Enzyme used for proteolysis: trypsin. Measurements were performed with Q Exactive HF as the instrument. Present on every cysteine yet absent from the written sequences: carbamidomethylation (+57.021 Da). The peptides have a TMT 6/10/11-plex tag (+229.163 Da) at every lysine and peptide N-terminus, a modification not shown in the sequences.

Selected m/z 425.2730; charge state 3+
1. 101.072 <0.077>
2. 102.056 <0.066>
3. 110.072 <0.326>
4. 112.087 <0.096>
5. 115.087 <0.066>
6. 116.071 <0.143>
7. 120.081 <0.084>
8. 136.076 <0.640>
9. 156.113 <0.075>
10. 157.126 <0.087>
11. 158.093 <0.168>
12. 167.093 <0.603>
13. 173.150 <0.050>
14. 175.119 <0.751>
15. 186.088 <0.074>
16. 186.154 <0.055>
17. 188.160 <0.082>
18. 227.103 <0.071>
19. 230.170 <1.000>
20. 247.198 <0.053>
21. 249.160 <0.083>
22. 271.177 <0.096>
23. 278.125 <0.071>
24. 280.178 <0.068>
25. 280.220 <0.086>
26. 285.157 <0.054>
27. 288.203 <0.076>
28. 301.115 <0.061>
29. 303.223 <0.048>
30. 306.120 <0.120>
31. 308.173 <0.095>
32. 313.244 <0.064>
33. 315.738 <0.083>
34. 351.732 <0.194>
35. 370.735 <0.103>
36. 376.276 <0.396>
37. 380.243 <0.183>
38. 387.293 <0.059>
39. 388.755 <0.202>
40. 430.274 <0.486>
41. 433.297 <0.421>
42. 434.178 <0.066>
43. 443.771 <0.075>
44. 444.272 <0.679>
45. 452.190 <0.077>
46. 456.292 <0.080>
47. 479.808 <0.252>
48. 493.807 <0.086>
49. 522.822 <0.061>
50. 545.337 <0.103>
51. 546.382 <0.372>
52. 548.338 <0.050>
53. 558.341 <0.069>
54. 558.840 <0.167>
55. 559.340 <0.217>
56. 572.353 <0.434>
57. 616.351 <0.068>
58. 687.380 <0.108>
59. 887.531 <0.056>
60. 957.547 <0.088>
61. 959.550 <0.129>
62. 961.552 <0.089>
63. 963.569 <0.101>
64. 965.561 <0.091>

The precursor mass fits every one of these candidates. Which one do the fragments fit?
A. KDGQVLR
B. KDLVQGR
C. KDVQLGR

A.

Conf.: 0.99
Labelled peaks:
175.119 y1
288.203 y2
572.353 y5
687.380 y6
351.732 b2^2
380.243 b3^2
887.531 b4
444.272 b4^2
493.807 b5^2
158.093 y1-NH3
271.177 y2-NH3
285.157 int. GQV
301.115 int. DGQ
101.072 immonium Q
112.087 immonium R-NH3
230.170 intact tag